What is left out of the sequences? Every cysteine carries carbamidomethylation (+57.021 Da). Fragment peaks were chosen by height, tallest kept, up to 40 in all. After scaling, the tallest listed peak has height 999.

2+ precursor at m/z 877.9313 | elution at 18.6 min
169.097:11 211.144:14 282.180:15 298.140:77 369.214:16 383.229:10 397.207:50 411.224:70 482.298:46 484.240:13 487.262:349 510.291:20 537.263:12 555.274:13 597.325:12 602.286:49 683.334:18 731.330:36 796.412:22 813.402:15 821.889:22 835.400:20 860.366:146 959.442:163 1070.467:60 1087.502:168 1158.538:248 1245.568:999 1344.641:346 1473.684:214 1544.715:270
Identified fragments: {"169.097": "internal PA", "211.144": "b2", "282.180": "b3", "298.140": "internal PAE", "383.229": "a4", "397.207": "internal PAEV", "411.224": "b4", "482.298": "a5", "484.240": "internal PAEVS", "487.262": "y5", "510.291": "b5", "555.274": "internal PAEVSA", "597.325": "b6", "602.286": "y6", "731.330": "y7", "796.412": "b8", "860.366": "y8", "959.442": "y9", "1070.467": "y10-NH3", "1087.502": "y10", "1158.538": "y11", "1245.568": "y12", "1344.641": "y13", "1473.684": "y14", "1544.715": "y15"}
Assignment: LPAEVSAQVEEDPTGGR
Probability correct: 99%
Other contenders: none close
Modifications: none
Calculated monoisotopic mass: 1753.8483 Da
Precursor mass error: -0.1 ppm
Intensity explained: 97%
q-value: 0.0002

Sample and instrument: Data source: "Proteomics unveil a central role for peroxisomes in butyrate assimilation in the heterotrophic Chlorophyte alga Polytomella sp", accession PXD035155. This sample is of Polytomella sp. SAG 198.80 origin. Experimental condition: strain: SAG 198.80; material: cells; medium: HAP medium with acetate (1 gC/L); time: exponential growth phase. The enzyme used for digestion was trypsin. Which instrument? Q Exactive HF.